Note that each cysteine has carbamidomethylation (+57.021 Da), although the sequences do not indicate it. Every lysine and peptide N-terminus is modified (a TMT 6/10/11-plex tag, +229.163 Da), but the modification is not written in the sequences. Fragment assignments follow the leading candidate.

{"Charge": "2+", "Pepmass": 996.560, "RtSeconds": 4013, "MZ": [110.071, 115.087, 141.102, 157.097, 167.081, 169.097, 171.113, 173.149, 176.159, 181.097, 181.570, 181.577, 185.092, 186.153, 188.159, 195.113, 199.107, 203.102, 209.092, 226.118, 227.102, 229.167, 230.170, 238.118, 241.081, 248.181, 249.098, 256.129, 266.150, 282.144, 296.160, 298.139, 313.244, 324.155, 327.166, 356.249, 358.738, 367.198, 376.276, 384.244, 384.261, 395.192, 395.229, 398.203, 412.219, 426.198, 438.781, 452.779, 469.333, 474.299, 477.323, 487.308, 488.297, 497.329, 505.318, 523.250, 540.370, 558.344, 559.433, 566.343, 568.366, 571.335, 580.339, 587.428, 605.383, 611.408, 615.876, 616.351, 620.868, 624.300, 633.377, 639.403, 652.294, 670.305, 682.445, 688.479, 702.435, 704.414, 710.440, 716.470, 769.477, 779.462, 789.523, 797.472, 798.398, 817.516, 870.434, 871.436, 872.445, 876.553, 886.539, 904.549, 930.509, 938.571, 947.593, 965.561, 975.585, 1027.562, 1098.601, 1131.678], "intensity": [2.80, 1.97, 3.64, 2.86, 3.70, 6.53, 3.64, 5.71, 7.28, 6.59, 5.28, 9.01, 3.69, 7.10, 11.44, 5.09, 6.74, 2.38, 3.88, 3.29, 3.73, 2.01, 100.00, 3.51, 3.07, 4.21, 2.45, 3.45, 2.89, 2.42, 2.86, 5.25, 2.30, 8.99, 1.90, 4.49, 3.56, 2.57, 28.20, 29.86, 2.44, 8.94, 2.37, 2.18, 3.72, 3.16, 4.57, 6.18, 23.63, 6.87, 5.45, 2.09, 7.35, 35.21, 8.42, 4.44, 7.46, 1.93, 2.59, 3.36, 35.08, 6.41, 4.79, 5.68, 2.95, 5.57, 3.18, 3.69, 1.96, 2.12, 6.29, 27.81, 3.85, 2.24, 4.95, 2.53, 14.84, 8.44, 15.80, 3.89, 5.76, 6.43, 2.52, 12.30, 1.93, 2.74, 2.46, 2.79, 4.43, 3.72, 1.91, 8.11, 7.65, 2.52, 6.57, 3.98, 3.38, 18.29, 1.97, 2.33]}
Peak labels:
ion	m/z
y1 +K	376.276
y2 +E	505.318
y3 +Q	633.377
y4 +A	704.414
y6 +PE	930.509
y7 +P	1027.562
y8 +A	1098.601
b2 +PG	384.244
b3 +L	497.329
b4 +A	568.366
b5 +A	639.403
b6 +A	710.440
b7 +S	797.472
b9 +PA	965.561
y2-H2O	487.308
y2-NH3	488.297
y3-NH3	616.351
b7-H2O	779.462
a2	356.249
a3	469.333
a4	540.370
a5	611.408
a6	682.445
a7	769.477
int ASP-H2O	238.118
int ASP	256.129
int PAP	266.150
int PEA	298.139
int PPE	324.155
int AASP	327.166
int APPE	395.192
int PEAQ	426.198
int PPEAQ	523.250
int PPEAQE	652.294
whole tag	230.170
Call: PGLAAASPAPPEAQEK [confident]
Calculated monoisotopic mass: 1991.1093 Da
Protein: Cytochrome c oxidase copper chaperone (Cox17, P56394)
Organism: Mus musculus
Order not shown by the fragments: P1-G2, P11-E12
Likely also present: KETSAPSVQEPTLTETEPQTK, charge 3, m/z 996.88; its peaks: y2 477.323, y3 605.383, y4 702.435, b2 716.470, b3 817.516, b4 904.549, b5 975.585

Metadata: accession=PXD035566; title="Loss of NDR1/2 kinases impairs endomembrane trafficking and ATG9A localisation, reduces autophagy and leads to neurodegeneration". The sample was obtained from Mus musculus. Sample details: strain: C57BL/6J background; material: hippocampus; time: postnatal day 20; extract: total proteome (phospho-enrichment flow-through), high-pH reversed-phase fraction; tmt mix: 5 control and 5 Ndr1/2 double knockout hippocampi; fraction: high-pH fraction 4. Peptides were generated by digestion with trypsin. Instrument and fragmentation method: Orbitrap Eclipse, HCD.